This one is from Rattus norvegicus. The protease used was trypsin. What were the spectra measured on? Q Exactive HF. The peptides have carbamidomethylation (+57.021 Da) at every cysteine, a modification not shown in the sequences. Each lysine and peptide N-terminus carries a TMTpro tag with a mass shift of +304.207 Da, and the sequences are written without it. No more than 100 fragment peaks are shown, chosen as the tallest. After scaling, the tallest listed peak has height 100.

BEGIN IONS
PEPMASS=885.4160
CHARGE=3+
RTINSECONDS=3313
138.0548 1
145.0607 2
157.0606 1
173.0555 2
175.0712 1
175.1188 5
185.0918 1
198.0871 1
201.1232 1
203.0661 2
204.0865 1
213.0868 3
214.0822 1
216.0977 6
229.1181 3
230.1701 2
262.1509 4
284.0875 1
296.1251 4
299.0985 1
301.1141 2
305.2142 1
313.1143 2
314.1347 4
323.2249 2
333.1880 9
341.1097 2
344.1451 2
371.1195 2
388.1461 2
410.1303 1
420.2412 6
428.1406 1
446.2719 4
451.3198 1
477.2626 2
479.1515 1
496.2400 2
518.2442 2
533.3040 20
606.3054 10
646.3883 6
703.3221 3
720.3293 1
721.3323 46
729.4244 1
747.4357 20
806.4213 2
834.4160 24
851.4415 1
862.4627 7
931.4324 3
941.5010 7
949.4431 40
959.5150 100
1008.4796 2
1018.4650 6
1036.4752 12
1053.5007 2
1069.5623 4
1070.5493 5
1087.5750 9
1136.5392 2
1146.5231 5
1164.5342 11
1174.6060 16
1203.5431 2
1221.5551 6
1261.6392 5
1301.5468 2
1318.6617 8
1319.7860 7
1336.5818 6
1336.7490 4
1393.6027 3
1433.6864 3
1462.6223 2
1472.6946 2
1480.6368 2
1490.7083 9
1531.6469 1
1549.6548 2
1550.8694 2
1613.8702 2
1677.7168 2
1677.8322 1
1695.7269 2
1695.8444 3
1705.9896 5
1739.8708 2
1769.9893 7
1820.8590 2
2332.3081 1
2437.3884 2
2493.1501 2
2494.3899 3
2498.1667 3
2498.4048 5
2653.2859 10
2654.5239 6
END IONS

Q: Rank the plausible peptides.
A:
* DGEDLDSQGDGSSQPDTISIASR (prob. 99%)

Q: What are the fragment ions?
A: 145.0607: int(GS) | 157.0606: int(SS-H2O) | 173.0555: int(GD) | 175.0712: int(SS) | 175.1188: y1 | 185.0918: int(PD-CO) | 198.0871: int(SQ-H2O) | 201.1232: int(IS) | 203.0661: int(DS) | 213.0868: int(PD) | 216.0977: int(SQ) | 229.1181: int(DL) | 262.1509: y2 | 296.1251: int(PDT-H2O) | 301.1141: int(QGD) | 305.2142: tag ion | 314.1347: int(PDT) | 333.1880: y3 | 344.1451: int(DLD) | 388.1461: int(DSQG) | 420.2412: b1 | 446.2719: y4 | 477.2626: b2 | 533.3040: y5 | 606.3054: b3 | 646.3883: y6 | 703.3221: b4-H2O | 721.3323: b4 | 729.4244: y7-H2O | 747.4357: y7 | 806.4213: a5 | 834.4160: b5 | 862.4627: y8 | 931.4324: b6-H2O | 941.5010: y9-H2O | 949.4431: b6 | 959.5150: y9 | 1008.4796: a7 | 1018.4650: b7-H2O | 1036.4752: b7 | 1069.5623: y10-H2O | 1070.5493: y10-NH3 | 1087.5750: y10 | 1136.5392: a8 | 1146.5231: b8-H2O | 1164.5342: b8 | 1174.6060: y11 | 1203.5431: b9-H2O | 1221.5551: b9 | 1261.6392: y12 | 1318.6617: y13 | 1336.5818: b10 | 1393.6027: b11 | 1433.6864: y14 | 1462.6223: b12-H2O | 1472.6946: y15-H2O | 1480.6368: b12 | 1490.7083: y15 | 1549.6548: b13-H2O | 1677.7168: b14-H2O | 1695.7269: b14

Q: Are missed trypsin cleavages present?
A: No.